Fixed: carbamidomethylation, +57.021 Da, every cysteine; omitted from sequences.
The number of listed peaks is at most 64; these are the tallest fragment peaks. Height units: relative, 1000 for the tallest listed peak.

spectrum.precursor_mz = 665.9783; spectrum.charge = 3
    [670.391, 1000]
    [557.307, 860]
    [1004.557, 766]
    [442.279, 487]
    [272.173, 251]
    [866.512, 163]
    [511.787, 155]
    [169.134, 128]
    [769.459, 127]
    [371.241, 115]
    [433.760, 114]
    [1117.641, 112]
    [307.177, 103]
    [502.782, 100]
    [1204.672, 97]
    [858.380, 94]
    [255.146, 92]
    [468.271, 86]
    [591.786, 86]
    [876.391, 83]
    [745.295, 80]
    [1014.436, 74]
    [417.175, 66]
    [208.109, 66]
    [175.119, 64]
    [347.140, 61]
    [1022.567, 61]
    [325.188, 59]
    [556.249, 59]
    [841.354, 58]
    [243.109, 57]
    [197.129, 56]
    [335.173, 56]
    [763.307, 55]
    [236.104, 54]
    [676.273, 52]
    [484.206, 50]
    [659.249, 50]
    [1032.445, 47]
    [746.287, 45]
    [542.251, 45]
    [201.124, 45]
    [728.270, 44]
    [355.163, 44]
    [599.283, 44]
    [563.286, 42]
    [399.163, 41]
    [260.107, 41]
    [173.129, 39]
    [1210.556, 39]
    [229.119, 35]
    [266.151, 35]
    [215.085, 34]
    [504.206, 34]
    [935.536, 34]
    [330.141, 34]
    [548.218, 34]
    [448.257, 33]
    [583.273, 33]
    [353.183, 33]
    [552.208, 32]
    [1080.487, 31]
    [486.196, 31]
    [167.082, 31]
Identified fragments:
- 175.119: y1
- 272.173: y2
- 371.241: y3
- 442.279: y4
- 557.307: y5
- 670.391: y6
- 769.459: y7
- 866.512: y8
- 433.760: y8++
- 260.107: b3
- 347.140: b4
- 548.218: b6
- 676.273: b7
- 763.307: b8
- 876.391: b9
- 255.146: y2-NH3
- 935.536: y9-H3PO4
- 468.271: y9-H3PO4++
- 1022.567: y10-H3PO4
- 511.787: y10-H3PO4++
- 659.249: b7-NH3
- 745.295: b8-H2O
- 746.287: b8-NH3
- 858.380: b9-H2O
- 1032.445: b11-H3PO4
- 169.134: int. PV-CO
- 173.129: int. SI-CO
- 197.129: int. PV
- 201.124: int. SI
- 229.119: int. LD
- 243.109: int. NQ
- 330.141: int. SNQ
- 417.175: int. SSNQ
Interpretation: AGMSSNQSISS[Phospho]PVLDAVPR, 0.95
PTMs: phosphorylation on S11
Theoretical neutral mass: 1994.9133 Da
Precursor mass error: -0.1 ppm
Explained intensity: 67%
Bond coverage: 14 of 18
Neutral mass: 1994.913 Da

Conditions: The study covers Saccharomyces cerevisiae and Homo sapiens. Instrument for these spectra: Orbitrap Fusion Lumos.